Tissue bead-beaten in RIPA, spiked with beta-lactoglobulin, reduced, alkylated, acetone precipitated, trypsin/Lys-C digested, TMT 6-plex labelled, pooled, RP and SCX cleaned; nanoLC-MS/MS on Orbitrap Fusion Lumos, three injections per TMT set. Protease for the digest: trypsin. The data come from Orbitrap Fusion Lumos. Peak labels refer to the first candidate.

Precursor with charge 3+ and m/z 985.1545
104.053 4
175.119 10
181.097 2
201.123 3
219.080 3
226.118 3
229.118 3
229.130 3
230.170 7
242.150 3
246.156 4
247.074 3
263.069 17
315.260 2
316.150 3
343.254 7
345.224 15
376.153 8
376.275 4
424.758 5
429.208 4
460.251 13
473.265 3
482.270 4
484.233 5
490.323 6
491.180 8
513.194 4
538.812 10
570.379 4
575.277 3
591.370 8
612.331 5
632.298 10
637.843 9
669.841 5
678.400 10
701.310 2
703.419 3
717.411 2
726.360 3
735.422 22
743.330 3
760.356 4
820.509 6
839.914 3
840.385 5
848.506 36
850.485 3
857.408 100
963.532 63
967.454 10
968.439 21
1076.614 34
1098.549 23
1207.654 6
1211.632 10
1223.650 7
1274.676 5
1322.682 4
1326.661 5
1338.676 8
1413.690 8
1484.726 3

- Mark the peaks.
  y1 175.119
y2 246.156
y3 345.224
y4 460.251
y5 575.277
y6 632.298
y7 760.356
y8 857.408
y8++ 429.208
y10 1098.549
y11 1211.632
y12 1326.661
y13 1413.690
y14 1484.726
b1 343.254
b2 490.323
b3 591.370
b4 678.400
b5 735.422
b6 848.506
b7 963.532
b8 1076.614
b9 1223.650
b10 1338.676
y2-NH3 229.130
y7-NH3 743.330
y8-NH3 840.385
y9-H2O 967.454
y9-NH3 968.439
y9-H2O++ 484.233
b5-H2O 717.411
b10-CH4SO 1274.676
a1 315.260
a6 820.509
ID-CO internal 201.123
DM-CO internal 219.080
QP internal 226.118
ID internal 229.118
LQ internal 242.150
DM internal 247.074
M(ox)D internal 263.069
SDI internal 316.150
DLM(ox) internal 376.153
DLM(ox)D internal 491.180
PQGDD internal 513.194
M immonium 104.053
cleaved tag 230.170

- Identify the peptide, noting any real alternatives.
  (tmt)-LFTSGIDLM(ox)DMASDILQPQGDDVAR
P(correct): 95%

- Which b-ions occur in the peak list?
  b1, b2, b3, b4, b5, b6, b7, b8, b9 and b10.